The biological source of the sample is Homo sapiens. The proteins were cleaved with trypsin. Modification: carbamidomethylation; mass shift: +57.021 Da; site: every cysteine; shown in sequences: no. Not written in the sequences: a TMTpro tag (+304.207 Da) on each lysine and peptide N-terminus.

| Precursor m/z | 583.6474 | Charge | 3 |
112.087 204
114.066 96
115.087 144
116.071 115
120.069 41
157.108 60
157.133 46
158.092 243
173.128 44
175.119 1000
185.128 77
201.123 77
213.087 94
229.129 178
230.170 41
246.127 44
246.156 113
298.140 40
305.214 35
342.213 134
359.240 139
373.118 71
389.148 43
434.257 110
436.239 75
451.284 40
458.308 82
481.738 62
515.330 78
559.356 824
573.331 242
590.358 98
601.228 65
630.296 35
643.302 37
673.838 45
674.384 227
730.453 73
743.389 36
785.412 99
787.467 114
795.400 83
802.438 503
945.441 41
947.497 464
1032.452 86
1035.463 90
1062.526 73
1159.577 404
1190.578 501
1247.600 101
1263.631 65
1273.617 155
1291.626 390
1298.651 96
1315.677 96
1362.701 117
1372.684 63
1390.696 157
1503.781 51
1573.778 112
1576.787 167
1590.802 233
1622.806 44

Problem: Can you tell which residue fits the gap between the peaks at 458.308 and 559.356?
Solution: Taking the difference yields 101.048, in agreement with threonine (T), residue mass 101.048.

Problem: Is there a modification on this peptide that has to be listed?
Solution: No, none to report.

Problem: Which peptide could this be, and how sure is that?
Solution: ERPDCLDTVLAR (prob. 0.99)

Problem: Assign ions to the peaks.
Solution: {"y1": 175.119, "y2": 246.156, "y3": 359.240, "y4": 458.308, "y5": 559.356, "y6": 674.384, "y7": 787.467, "y8": 947.497, "y9": 1062.526, "y10": 1159.577, "y11": 1315.677, "b1": 434.257, "b2": 590.358, "b4": 802.438, "b5^2": 481.738, "b7": 1190.578, "b8": 1291.626, "b9": 1390.696, "b10": 1503.781, "y1-18": 157.108, "y1-17": 158.092, "y2-17": 229.129, "y3-17": 342.213, "y11-17": 1298.651, "b2-17": 573.331, "b4-17": 785.412, "b5-17": 945.441, "b8-18": 1273.617, "b9-18": 1372.684, "b10-18^2": 743.389, "a8": 1263.631, "a9": 1362.701, "LA-28 internal": 157.133, "TV-28 internal": 173.128, "LA internal": 185.128, "TV internal": 201.123, "PD internal": 213.087, "PDC internal": 373.118, "DCL internal": 389.148, "PDCLD internal": 601.228, "imm R-17": 112.087, "whole tag": 305.214}

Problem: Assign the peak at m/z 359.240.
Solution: At m/z 359.240: y3, corresponding to the last 3 residues (LAR), charge 1+.